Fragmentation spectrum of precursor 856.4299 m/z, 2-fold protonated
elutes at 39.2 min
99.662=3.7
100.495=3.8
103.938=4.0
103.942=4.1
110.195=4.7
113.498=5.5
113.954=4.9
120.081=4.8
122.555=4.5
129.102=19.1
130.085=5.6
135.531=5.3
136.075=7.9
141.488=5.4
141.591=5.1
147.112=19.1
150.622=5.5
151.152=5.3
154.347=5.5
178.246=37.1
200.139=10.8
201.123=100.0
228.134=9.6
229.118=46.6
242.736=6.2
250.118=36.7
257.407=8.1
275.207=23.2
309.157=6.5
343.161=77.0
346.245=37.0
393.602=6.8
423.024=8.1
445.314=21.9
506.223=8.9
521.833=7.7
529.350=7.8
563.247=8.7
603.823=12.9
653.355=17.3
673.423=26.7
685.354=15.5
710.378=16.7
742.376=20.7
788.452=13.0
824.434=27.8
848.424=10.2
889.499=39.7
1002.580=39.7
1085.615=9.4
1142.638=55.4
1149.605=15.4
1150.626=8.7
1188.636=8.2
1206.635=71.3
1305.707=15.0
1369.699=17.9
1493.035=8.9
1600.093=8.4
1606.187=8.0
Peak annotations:
147.112 y1
275.207 y2
346.245 y3
445.314 y4
673.423 y6
788.452 y7
889.499 y8
1002.580 y9
1149.605 y10
1206.635 y11
603.823 y11^2
1369.699 y12
685.354 y12^2
742.376 y13^2
229.118 b2
343.161 b3
506.223 b4
563.247 b5
129.102 y1-H2O
130.085 y1-NH3
1085.615 y10-CH4SO
1142.638 y11-CH4SO
1188.636 y11-H2O
1305.707 y12-CH4SO
653.355 y12-CH4SO^2
710.378 y13-CH4SO^2
201.123 a2
824.434 parent-CH4SO^2
200.139 int(AK)
228.134 int(IN)
136.075 Imm-Y
Call: DINYGM[Oxidation]LTDEVVAKK, probability 99%
Mass error: -2.7 ppm; Matched intensity: 77%; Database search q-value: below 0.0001

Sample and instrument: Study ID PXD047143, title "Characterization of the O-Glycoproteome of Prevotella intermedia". Biological source: Prevotella intermedia ATCC 25611 = DSM 20706. Conditions of this sample: strain: ATCC 25611. Proteins were proteolysed with trypsin. Recorded on Orbitrap Fusion Lumos.